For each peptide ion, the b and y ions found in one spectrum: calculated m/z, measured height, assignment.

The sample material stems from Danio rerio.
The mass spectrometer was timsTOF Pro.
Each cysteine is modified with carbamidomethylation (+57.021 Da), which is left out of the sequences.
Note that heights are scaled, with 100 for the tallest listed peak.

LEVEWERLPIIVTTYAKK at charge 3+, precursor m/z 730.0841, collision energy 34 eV
> 243.134 100 b2
> 342.202 55 b3
> 462.282 100 y8++
> 471.245 56 b4
> 528.280 62 b8++
> 576.806 60 b9++
> 610.356 23 y5
> 633.348 50 b10++
> 689.890 48 b11++
> 701.943 11 y12++
> 711.404 51 y6
> 766.464 66 y13++
> 810.472 49 y7
> 859.504 78 y14++
> 923.556 22 y8
> 924.025 77 y15++
> 942.468 17 b7
> 973.559 72 y16++
> 1036.640 17 y9
> 1038.080 23 y17++
> 1055.552 53 b8
> 1133.693 26 y10
> 1152.605 11 b9
> 1265.689 10 b10

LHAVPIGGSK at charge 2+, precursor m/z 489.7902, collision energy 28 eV
> 234.145 19 y2
> 251.150 50 b2
> 291.166 27 y3
> 322.187 38 b3
> 348.188 100 y4
> 421.256 19 b4
> 461.272 11 y5
> 518.309 18 b5
> 558.325 85 y6
> 631.393 12 b6
> 657.393 55 y7
> 728.430 76 y8
> 745.436 11 b8
> 832.468 10 b9
> 865.489 16 y9

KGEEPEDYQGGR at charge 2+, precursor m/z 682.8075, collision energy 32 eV
> 315.166 38 b3
> 417.220 15 y4
> 444.209 53 b4
> 580.284 49 y5
> 670.304 46 b6
> 695.311 70 y6
> 785.331 100 b7
> 824.353 27 y7
> 921.406 57 y8
> 1050.449 21 y9
> 1179.491 29 y10
> 1236.513 9 y11

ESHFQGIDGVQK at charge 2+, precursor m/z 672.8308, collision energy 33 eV
> 275.171 44 y2
> 354.141 90 b3
> 431.261 41 y4
> 501.209 60 b4
> 546.288 26 y5
> 629.268 23 b5
> 659.372 38 y6
> 686.289 100 b6
> 716.394 12 y7
> 799.373 24 b7
> 844.452 37 y8
> 914.400 53 b8
> 971.422 39 b9
> 991.521 65 y9
> 1070.490 60 b10

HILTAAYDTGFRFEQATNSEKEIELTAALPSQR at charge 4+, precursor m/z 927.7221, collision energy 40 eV
> 251.150 44 b2
> 364.234 31 b3
> 422.238 50 y8++
> 443.227 37 b8++
> 465.282 22 b4
> 487.262 100 y4
> 536.319 17 b5
> 599.843 37 y11++
> 600.346 41 y5
> 607.356 32 b6
> 664.364 67 y12++
> 671.383 43 y6
> 728.412 39 y13++
> 742.421 40 y7
> 747.380 26 b13++
> 811.902 44 b14++
> 843.468 83 y8
> 875.931 30 b15++
> 885.446 18 b8
> 911.450 17 b16++
> 943.995 43 y17++
> 956.552 20 y9
> 961.973 41 b17++
> 1018.995 22 b18++
> 1062.511 18 b19++
> 1085.595 16 y10
> 1127.032 59 b20++
> 1198.679 24 y11

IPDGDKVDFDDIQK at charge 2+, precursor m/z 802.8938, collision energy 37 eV
> 211.144 61 b2
> 326.171 30 b3
> 388.255 96 y3
> 498.219 34 b5
> 503.282 69 y4
> 618.309 26 y5
> 626.314 65 b6
> 725.383 58 b7
> 765.378 28 y6
> 840.410 31 b8
> 880.405 100 y7
> 979.473 36 y8
> 987.478 92 b9
> 1107.568 42 y9
> 1217.532 35 b11
> 1222.595 38 y10

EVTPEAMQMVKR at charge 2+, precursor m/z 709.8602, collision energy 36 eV
> 229.118 39 b2
> 303.214 17 y2
> 330.166 29 b3
> 402.282 31 y3
> 427.219 16 b4
> 533.323 47 y4
> 556.261 32 b5
> 627.298 40 b6
> 661.381 38 y5
> 758.339 8 b7
> 792.422 49 y6
> 863.459 100 y7
> 886.398 7 b8
> 992.502 47 y8
> 1089.554 83 y9
> 1190.602 46 y10

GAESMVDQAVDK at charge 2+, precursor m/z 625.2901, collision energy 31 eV
> 258.108 80 b3
> 262.140 78 y2
> 345.140 14 b4
> 361.208 70 y3
> 432.245 100 y4
> 476.181 17 b5
> 560.304 82 y5
> 575.249 62 b6
> 675.331 91 y6
> 690.276 54 b7
> 774.399 97 y7
> 818.335 12 b8
> 889.372 33 b9
> 905.440 58 y8
> 992.472 42 y9
> 1103.467 62 b11
> 1121.514 17 y10

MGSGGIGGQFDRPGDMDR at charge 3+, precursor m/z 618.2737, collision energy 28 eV
> 276.101 20 b3
> 290.146 11 y2
> 297.121 23 y5++
> 333.123 4 b4
> 390.144 11 b5
> 421.186 61 y3
> 423.698 23 y7++
> 481.211 25 y8++
> 503.228 21 b6
> 536.213 11 y4
> 554.746 15 y9++
> 593.235 4 y5
> 618.775 18 y10++
> 647.286 32 y11++
> 675.796 82 y12++
> 690.288 20 y6
> 732.338 16 y13++
> 760.849 18 y14++
> 789.360 23 y15++
> 832.876 23 y16++
> 846.389 21 y7
> 861.387 100 y17++